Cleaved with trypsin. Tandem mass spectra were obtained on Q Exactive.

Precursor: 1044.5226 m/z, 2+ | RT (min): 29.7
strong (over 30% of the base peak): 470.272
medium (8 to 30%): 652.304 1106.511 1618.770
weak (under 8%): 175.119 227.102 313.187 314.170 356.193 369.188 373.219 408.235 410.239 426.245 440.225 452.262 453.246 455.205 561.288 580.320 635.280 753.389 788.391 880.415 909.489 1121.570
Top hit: LLGNDPELDPDRPADPPTR
Confidence in the match: 90%
Modifications: none; Formula: C89H142N26O32; Mass error: +1.1 ppm; Bond coverage: 7 of 18; Source protein: Hyaluronan/mRNA-binding protein domain-containing protein (AA0117_g3783, A0A177DUY8); Specificity: one end was not made by the enzyme; Order not shown by the fragments: L1-D5, P6-D9, P10-D11, P13-D15, P17-T18
Identified fragments:
- 175.12: y1+
- 373.22: y3+
- 470.27: y4+
- 753.39: y7+
- 909.49: y8+
- 1121.57: y10+
- 561.29: y10++
- 788.39: y14++
- 1618.77: b15+
- 356.19: y3-NH3+
- 452.26: y4-H2O+
- 453.25: y4-NH3+
- 227.10: internal PE
- 369.19: internal PDR
- 440.23: internal DRPA
- 652.30: internal PDRPAD